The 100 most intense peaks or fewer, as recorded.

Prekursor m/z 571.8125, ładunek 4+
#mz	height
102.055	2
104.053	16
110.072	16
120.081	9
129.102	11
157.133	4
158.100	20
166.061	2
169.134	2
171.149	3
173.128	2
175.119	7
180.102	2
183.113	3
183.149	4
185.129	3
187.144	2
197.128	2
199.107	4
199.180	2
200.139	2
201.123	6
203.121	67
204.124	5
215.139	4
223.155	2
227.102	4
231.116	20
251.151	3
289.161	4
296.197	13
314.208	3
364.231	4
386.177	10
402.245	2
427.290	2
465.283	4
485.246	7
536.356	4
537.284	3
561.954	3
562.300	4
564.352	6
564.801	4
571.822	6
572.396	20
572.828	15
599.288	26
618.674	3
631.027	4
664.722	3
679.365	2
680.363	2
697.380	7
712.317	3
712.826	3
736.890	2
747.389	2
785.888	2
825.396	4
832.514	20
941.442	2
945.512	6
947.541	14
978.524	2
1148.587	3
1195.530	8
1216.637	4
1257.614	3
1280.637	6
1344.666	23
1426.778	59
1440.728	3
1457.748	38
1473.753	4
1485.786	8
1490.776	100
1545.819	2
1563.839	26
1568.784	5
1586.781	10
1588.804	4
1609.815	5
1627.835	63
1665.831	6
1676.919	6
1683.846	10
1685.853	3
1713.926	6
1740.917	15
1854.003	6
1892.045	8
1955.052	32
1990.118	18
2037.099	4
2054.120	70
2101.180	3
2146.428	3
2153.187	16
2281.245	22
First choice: MVVTLIHPIAM(ox)DDGLRFAIR
Confidence: secure
PTMs: oxidation on M11
Calculated mass: 2283.2232 Da
Backbone bonds with an ion: 11 of 19
Species: Escherichia coli
Neutral mass: 2283.221 Da
Fragment ions: 104.053 (imm. M), 110.072 (imm. H), 120.081 (imm. F), 157.133 (int IA-CO), 173.128 (int VT-CO), 175.119 (y1), 183.113 (int VT-H2O), 185.129 (int IA), 187.144 (int TL-CO), 197.128 (int TL-H2O), 201.123 (int VT), 203.121 (a2), 204.124 (a2 13C), 215.139 (int TL), 223.155 (int IH-CO), 231.116 (b2), 251.151 (int IH), 296.197 (int VTL-H2O), 314.208 (int VTL), 364.231 (int LIH), 427.290 (int VTLI), 465.283 (int TLIH), 618.674 (y16+++), 736.890 (y13-H2O++), 832.514 (y7), 947.541 (y8), 1216.637 (y11-CH4SO), 1280.637 (y11), 1426.778 (y13-CH4SO), 1473.753 (y13-NH3), 1490.776 (y13), 1563.839 (y14-CH4SO), 1609.815 (y14-H2O), 1627.835 (y14), 1676.919 (y15-CH4SO), 1740.917 (y15), 1854.003 (y16), 1955.052 (y17), 1990.118 (y18-CH4SO), 2037.099 (y18-NH3), 2054.120 (y18), 2153.187 (y19)

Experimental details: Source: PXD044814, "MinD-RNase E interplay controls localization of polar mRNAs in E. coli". Biological source: Escherichia coli. Sample conditions: strain: chi1488 (minicell-producing); material: minicells (cell poles); extract: anti-GFP pull-down of MS2-GFP-bound RNA, on-bead tryptic digest. enzyme=trypsin. The spectra were recorded on Q Exactive Plus. The peak lists were processed by MaxQuant, which moves fragments of known charge to their 1+ m/z.